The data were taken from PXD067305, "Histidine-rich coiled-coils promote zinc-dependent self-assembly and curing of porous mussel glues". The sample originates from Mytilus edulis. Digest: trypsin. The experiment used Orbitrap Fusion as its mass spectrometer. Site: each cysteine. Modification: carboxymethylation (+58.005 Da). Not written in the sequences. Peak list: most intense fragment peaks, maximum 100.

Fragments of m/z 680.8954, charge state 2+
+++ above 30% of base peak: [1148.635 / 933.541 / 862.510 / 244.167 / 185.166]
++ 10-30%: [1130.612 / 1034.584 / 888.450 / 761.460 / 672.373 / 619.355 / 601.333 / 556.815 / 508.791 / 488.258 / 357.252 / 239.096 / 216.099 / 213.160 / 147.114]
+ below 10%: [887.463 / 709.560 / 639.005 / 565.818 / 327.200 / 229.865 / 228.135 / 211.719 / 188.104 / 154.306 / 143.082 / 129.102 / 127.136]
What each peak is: y1 (147.114) | y2 (244.167) | y3 (357.252) | y7 (761.460) | y8 (862.510) | y9 (933.541) | y10 (1034.584) | y11 (1148.635) | b2 (213.160) | b3 (327.200) | y1-H2O (129.102) | y10-H2O++ (508.791) | y11-H2O++ (565.818) | a2 (185.166) | int. NT-CO (188.104) | int. NT (216.099) | int. IN (228.135)
Likeliest peptide: VINTATGSFLLPK (confidence 99%)
Modifications: none
Molecular formula: C63H105N15O18
Precursor mass error: +0.0 ppm
Explained intensity: 75%
Bond coverage: 8 of 12
Source protein: Uncharacterized protein (MEDL_7520, A0A8S3QCA1)
Protein positions: 744-756
Precursor neutral mass: 1359.776 Da